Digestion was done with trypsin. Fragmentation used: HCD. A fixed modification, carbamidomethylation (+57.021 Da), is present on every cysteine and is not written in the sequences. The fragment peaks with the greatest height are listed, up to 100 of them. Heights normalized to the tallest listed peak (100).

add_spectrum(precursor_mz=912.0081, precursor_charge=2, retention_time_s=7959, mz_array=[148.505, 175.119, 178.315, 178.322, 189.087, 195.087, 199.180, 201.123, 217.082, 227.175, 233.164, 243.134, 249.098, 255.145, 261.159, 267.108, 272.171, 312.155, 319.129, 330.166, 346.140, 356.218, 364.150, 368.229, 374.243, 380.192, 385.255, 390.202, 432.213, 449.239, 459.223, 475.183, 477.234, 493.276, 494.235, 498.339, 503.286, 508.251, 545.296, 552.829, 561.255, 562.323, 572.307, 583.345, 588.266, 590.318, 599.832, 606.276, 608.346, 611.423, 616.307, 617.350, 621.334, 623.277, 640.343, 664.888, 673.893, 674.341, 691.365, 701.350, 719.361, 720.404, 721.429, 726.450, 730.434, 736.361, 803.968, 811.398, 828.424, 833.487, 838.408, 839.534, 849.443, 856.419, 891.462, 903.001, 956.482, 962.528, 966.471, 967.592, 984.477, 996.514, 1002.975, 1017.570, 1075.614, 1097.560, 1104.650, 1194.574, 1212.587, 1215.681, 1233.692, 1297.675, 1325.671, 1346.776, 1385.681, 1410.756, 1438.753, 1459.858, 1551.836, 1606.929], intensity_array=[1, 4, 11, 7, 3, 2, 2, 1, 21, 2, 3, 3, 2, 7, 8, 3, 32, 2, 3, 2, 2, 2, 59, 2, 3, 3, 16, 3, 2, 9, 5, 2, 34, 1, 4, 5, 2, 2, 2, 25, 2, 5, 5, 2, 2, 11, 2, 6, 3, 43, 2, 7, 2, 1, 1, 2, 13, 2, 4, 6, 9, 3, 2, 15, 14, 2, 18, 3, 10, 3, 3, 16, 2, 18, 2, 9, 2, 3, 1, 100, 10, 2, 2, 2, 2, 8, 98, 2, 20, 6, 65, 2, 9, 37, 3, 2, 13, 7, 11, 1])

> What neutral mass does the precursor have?
Computed: 1822.002 Da. Method: (m/z − 1.00728) × 2.

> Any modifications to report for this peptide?
The answer is no.

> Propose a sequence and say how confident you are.
SEFLLEHGAIDLIIPR - 0.99

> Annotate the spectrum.
175.119 -> y1, 189.087 -> a2, 195.087 -> int HG, 199.180 -> int LL-CO, 217.082 -> b2, 227.175 -> int LL, 233.164 -> int FL-CO, 243.134 -> int LE, 249.098 -> int EH-H2O, 255.145 -> y2-NH3, 261.159 -> int FL, 267.108 -> int EH, 272.171 -> y2, 346.140 -> b3-H2O, 356.218 -> int LLE, 364.150 -> b3, 368.229 -> y3-NH3, 374.243 -> int FLL, 380.192 -> int LEH, 385.255 -> y3, 390.202 -> int EFL, 449.239 -> a4, 459.223 -> b4-H2O, 477.234 -> b4, 493.276 -> int LLEH, 498.339 -> y4, 503.286 -> int EFLL, 552.829 -> y10(2+), 562.323 -> a5, 572.307 -> b5-H2O, 590.318 -> b5, 608.346 -> y11-H2O(2+), 611.423 -> y5, 617.350 -> y11(2+), 664.888 -> y12-H2O(2+), 673.893 -> y12(2+), 691.365 -> a6, 701.350 -> b6-H2O, 719.361 -> b6, 721.429 -> y13-H2O(2+), 726.450 -> y6, 730.434 -> y13(2+), 803.968 -> y14(2+), 828.424 -> a7, 838.408 -> b7-H2O, 839.534 -> y7, 856.419 -> b7, 903.001 -> prec-H2O(2+), 956.482 -> a9, 966.471 -> b9-H2O, 967.592 -> y9, 984.477 -> b9, 1097.560 -> b10, 1104.650 -> y10, 1194.574 -> b11-H2O, 1212.587 -> b11, 1215.681 -> y11-H2O, 1233.692 -> y11, 1297.675 -> a12, 1325.671 -> b12, 1346.776 -> y12, 1410.756 -> a13, 1438.753 -> b13, 1459.858 -> y13, 1551.836 -> b14, 1606.929 -> y14